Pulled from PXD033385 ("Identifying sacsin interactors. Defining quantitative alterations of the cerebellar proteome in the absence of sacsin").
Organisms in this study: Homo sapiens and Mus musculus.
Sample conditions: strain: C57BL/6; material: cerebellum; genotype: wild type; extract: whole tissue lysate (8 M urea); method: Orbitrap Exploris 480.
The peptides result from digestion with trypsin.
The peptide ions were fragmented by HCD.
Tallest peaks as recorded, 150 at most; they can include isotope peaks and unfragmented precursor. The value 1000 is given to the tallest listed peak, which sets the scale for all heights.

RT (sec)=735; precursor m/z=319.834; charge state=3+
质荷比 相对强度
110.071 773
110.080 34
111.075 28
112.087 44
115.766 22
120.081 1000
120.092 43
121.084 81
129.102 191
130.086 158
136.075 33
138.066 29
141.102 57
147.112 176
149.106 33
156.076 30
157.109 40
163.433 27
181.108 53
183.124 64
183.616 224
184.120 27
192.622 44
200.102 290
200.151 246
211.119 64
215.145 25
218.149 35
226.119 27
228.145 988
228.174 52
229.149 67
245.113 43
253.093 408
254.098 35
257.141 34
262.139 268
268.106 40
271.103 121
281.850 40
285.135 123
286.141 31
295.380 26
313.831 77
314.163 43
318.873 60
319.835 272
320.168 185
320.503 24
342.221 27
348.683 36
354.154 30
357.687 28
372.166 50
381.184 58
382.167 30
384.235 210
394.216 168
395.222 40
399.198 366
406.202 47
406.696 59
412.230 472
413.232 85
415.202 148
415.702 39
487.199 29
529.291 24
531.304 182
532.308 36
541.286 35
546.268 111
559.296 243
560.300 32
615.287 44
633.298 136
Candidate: RAPSFHDK - 99%
Formula: C42H64N14O12; Monoisotopic mass: 956.4828 Da; Cleavages seen: 6 of 7; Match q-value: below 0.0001; Order not fixed by the main ion series: R1-A2
Fragment matches:
147.112,y1
262.139,y2
399.198,y3
200.102,y3^2
546.268,y4
633.298,y5
228.145,b2
412.230,b4
559.296,b5
348.683,b6^2
129.102,y1-18
130.086,y1-17
245.113,y2-17
381.184,y3-18
615.287,y5-18
211.119,b2-17
394.216,b4-18
541.286,b5-18
200.151,a2
384.235,a4
531.304,a5
313.831,prec-18^3
319.835,prec^3
253.093,internal HD
257.141,internal FH-28
285.135,internal FH
354.154,internal SFH-18
372.166,internal SFH
110.071,imm H
112.087,imm R-17
120.081,imm F
111.075,imm H 13C
121.084,imm F 13C
229.149,b2 13C
254.098,internal HD 13C
286.141,internal FH 13C
314.163,prec-18^3 13C
320.168,prec^3 13C
320.503,prec^3 13C2
395.222,b4-18 13C
413.232,b4 13C
532.308,a5 13C
560.300,b5 13C